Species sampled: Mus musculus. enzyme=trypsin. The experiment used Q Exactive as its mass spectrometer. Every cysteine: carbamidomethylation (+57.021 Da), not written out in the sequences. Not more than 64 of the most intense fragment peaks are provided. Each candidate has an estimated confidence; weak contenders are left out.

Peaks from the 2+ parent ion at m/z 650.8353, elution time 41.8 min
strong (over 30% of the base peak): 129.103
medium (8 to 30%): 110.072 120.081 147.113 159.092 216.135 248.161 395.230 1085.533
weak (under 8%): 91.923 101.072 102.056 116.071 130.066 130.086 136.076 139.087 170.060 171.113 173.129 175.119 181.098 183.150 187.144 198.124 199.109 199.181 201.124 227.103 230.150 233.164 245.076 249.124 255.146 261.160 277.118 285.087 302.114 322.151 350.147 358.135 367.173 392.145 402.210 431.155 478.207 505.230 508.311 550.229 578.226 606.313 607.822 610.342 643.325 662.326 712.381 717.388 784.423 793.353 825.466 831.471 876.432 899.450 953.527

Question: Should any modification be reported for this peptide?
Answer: No modification to report.

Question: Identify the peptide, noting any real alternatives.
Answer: SKWDEFIFTK
Conf.: 99%
Other contenders: none close

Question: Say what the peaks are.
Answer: imm E = 102.056 | imm F = 120.081 | y1-H2O = 129.103 | y1-NH3 = 130.086 | y1 = 147.113 | imm W = 159.092 | b2-H2O = 198.124 | b2-NH3 = 199.109 | b2 = 216.135 | y2-H2O = 230.150 | y2 = 248.161 | int. DEF = 392.145 | y3 = 395.230 | b3 = 402.210 | int. WDE = 431.155 | int. DEFI = 505.230 | y4 = 508.311 | int. WDEF = 578.226 | y6 = 784.423 | b6 = 793.353 | y7 = 899.450 | y8 = 1085.533

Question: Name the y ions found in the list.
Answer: y1, y2, y3, y4, y6, y7 and y8.

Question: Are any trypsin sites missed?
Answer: Number missed: 1, directly after K2.